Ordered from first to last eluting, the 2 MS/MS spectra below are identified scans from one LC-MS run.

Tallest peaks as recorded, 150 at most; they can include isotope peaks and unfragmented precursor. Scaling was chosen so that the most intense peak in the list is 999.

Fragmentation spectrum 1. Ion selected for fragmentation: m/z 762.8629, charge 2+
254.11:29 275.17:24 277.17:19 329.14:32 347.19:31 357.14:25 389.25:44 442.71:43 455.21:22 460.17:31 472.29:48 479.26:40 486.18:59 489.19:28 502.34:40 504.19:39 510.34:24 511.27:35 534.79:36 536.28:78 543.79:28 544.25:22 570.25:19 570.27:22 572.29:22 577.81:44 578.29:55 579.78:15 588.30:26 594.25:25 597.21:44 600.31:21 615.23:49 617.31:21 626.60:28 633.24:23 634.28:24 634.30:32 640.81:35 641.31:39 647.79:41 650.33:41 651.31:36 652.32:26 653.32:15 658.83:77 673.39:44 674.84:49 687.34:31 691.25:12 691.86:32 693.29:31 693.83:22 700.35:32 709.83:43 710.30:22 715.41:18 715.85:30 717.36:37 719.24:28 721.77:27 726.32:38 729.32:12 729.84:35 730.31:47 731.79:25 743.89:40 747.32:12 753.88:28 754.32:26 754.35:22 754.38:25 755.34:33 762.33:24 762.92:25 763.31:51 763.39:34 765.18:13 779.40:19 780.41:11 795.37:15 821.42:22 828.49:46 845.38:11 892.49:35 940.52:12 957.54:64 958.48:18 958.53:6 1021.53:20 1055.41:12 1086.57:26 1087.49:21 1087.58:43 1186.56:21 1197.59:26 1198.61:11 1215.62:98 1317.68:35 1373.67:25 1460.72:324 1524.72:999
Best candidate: SGTEEELKDM[Oxidation]ITR
Match confidence: 90%
Mods: oxidation on M10
Intensity explained: 41%
Observed mass: 1523.711 Da
Peak annotations:
389.25 → y3
536.28 → y4
651.31 → y5
779.40 → y6
892.49 → y7
1021.53 → y8
511.27 → y8 2+
504.19 → b5
633.24 → b6
472.29 → y4-CH4SO
634.28 → y5-NH3
715.41 → y6-CH4SO
828.49 → y7-CH4SO
1086.57 → y9-CH4SO
1215.62 → y10-CH4SO
357.14 → b4-H2O
486.18 → b5-H2O
615.23 → b6-H2O
754.35 → p-NH3 2+
1524.72 → p
652.32 → y5 iso1
653.32 → y5 iso2
780.41 → y6 iso1

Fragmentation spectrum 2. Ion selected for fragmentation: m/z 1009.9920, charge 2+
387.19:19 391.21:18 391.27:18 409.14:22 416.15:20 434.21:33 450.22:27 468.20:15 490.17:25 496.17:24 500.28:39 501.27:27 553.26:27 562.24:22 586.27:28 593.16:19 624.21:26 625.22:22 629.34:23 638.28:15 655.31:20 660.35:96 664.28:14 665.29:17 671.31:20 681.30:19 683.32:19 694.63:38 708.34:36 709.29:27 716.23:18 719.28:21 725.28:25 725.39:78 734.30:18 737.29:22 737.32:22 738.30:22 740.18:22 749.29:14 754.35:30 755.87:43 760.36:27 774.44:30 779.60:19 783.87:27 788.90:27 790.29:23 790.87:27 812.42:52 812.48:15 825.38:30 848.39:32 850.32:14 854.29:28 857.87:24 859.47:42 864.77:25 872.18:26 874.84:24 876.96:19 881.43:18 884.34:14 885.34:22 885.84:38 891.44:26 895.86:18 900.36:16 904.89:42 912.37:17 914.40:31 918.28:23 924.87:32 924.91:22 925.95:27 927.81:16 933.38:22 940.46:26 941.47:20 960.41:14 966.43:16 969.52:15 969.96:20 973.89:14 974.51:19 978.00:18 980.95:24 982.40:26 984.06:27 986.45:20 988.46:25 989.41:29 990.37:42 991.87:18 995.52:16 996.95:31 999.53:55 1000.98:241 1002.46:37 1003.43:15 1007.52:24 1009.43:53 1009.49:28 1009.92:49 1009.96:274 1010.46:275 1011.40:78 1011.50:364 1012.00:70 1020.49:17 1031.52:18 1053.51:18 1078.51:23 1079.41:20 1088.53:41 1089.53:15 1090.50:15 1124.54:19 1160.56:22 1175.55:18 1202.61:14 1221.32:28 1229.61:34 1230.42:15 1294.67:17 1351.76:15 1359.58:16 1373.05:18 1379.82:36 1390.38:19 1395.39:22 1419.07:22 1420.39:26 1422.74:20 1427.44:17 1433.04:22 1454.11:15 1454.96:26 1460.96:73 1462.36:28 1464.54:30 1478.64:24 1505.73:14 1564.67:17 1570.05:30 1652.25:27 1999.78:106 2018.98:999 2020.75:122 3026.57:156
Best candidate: LGSLEGNM[Oxidation]IFESPNELPR
Match confidence: 90%
Mods: oxidation on M8
Intensity explained: 25%
Observed mass: 2017.969 Da
Peak annotations:
725.39 → y6
812.42 → y7
1088.53 → y9
760.36 → y13 2+
881.43 → y15 2+
500.28 → b5
1078.51 → b10
914.40 → b9-NH3
1000.98 → p-H2O 2+
2018.98 → p
1089.53 → y9 iso1

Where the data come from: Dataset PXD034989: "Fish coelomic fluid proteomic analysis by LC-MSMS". The sample was digested using trypsin. Spectrometer: timsTOF Pro.